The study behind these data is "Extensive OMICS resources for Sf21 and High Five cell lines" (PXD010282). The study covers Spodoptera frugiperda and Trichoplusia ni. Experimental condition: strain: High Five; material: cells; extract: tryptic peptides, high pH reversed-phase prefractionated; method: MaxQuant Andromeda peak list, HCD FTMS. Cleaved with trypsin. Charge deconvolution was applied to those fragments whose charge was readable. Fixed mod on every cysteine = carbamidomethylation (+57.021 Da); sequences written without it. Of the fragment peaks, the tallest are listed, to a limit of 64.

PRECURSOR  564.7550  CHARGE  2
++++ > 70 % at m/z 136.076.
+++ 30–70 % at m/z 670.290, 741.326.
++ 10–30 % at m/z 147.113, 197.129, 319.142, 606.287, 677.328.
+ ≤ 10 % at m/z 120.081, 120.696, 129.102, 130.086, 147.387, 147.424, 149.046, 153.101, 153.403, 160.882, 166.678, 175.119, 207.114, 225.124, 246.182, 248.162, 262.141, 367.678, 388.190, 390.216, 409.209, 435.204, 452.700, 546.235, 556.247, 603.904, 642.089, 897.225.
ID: (pyro)-QLYANM(ox)FDK
Match confidence: confident, 99%
Also possible: nothing close
Molecular formula: C51H73N11O16S
Calculated monoisotopic mass: 1127.4957 Da
Mass error: -0.3 ppm
From protein: peptidylprolyl isomerase (LOC113493388, A0A7E5VFS7)
Location: 405-413
Measured neutral mass: 1127.495 Da
Order taken from the database: Q1-L2
Peak labels: 147.113 is y1 +K | 262.141 is y2 +D | 409.209 is y3 +F | 556.247 is y4 +M(ox) | 670.290 is y5 +N | 741.326 is y6 +A | 452.700 is y7++ +Y | 225.124 is b2 +(pyro)-QL | 388.190 is b3 +Y | 129.102 is y1-H2O | 130.086 is y1-NH3 | 606.287 is y5-CH4SO | 677.328 is y6-CH4SO | 207.114 is b2-H2O | 197.129 is a2 | 120.081 is immonium F | 136.076 is immonium Y